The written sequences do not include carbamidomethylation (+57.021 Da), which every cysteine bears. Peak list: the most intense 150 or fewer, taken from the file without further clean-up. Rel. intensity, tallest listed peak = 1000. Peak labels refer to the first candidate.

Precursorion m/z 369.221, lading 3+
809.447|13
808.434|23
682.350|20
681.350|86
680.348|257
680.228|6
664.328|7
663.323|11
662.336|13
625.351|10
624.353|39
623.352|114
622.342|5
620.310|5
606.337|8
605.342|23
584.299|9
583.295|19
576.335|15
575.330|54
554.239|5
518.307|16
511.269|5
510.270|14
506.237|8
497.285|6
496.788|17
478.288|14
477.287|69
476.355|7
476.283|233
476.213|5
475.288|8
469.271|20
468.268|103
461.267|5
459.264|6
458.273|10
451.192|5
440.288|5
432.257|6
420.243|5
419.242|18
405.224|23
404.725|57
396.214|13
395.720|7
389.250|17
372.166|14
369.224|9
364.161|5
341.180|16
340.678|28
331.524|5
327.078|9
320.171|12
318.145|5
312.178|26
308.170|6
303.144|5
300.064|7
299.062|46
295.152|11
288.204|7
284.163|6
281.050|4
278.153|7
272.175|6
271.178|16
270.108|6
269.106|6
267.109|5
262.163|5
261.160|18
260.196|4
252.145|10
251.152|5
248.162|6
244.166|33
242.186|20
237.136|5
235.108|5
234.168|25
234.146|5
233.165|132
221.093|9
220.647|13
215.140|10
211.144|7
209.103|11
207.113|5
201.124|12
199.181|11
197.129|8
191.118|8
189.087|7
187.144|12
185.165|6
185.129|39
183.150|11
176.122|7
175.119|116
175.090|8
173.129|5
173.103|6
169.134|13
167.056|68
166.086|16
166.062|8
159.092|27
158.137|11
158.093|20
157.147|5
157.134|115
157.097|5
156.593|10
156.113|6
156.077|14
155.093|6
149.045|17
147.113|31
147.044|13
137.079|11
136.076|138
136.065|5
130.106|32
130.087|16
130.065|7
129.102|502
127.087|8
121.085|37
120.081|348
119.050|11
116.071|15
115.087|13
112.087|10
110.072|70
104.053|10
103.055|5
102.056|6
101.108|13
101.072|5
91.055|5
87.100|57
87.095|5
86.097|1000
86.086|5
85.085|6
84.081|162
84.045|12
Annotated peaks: 84.081 [K-NH3 immonium]; 85.085 [K-NH3 immonium 13C]; 86.097 [L/I immonium]; 87.100 [L/I immonium 13C]; 101.108 [K immonium]; 110.072 [H immonium]; 112.087 [R-NH3 immonium]; 129.102 [internal GV-CO]; 130.106 [internal GV-CO 13C]; 156.593 [y2 2+]; 157.097 [internal GV]; 157.134 [a2]; 158.093 [y1-NH3]; 158.137 [a2 13C]; 175.119 [y1]; 176.122 [y1 13C]; 185.129 [b2]; 237.136 [internal VH]; 242.186 [internal IK]; 270.108 [internal PDG]; 295.152 [y2-NH3]; 312.178 [y2]; 331.524 [y9 3+]; 340.678 [y6 2+]; 341.180 [internal KPD]; 395.720 [y7-H2O 2+]; 396.214 [y7-NH3 2+]; 404.725 [y7 2+]; 405.224 [y7 2+ 13C]; 461.267 [y8 2+]; 468.268 [y4]; 469.271 [y4 13C]; 496.788 [y9 2+]; 497.285 [y9 2+ 13C]; 506.237 [internal PDGVH]; 583.295 [y5]; 584.299 [y5 13C]; 662.336 [y6-H2O]; 663.323 [y6-NH3]; 664.328 [y6-NH3 13C]; 680.348 [y6]; 681.350 [y6 13C]; 682.350 [y6 13C2]
Rank 1: IAIKPDGVHR [99%]
Modified residues: none | Cleavages seen: 8 of 9 | Order not shown by the fragments: G7-V8

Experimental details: Enzymatic digestion was performed using trypsin. Fragmentation = HCD.